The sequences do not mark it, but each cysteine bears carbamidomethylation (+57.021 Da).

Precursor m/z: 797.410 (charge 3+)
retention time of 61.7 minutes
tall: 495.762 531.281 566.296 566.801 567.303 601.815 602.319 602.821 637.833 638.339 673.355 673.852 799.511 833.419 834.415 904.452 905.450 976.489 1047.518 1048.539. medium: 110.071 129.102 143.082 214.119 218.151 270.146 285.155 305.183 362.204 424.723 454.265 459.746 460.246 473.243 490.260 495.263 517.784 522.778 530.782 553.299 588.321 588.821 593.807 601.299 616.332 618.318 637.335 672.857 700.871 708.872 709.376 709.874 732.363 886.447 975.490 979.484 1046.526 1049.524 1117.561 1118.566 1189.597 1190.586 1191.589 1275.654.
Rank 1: (+26.02)-DKLAQQHAAAAAAAAAATNQQGSAK
Probability: 80%
Close rivals: anything else [20%]
Annotated peaks:
m/z 904.45: y9
m/z 601.82: b12^2
m/z 833.42: y8
m/z 566.30: b11^2
m/z 530.78: b10^2
m/z 975.49: y10
m/z 362.20: y4
m/z 732.36: y7
m/z 637.34: b13^2
m/z 1046.53: y11
m/z 672.86: b14^2
m/z 495.26: b9^2
m/z 129.10: y1-H2O
m/z 1117.56: y12
m/z 490.26: y5
m/z 214.12: int(AAA)
m/z 110.07: immonium H
m/z 270.15: b2
m/z 305.18: y3
m/z 459.75: b8^2
m/z 886.45: y9-H2O
m/z 618.32: y6
m/z 285.16: int(AAAA)
m/z 601.30: y6-NH3
m/z 473.24: y5-NH3
m/z 218.15: y2
m/z 454.27: b4

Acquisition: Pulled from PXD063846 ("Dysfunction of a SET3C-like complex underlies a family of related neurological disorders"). Sample origin: Mus musculus. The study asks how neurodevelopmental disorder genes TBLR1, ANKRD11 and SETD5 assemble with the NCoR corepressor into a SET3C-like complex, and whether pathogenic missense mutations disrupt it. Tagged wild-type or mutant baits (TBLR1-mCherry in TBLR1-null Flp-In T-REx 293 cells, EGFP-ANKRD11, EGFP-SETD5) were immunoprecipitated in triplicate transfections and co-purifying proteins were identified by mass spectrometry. Recorded for this sample: strain: Flp-In T-REx 293; material: cells; genotype: TBLR1 knockout; treatment: bait: wild-type TBLR1-mCherry. The sample was digested using trypsin. How were the ions fragmented? By HCD.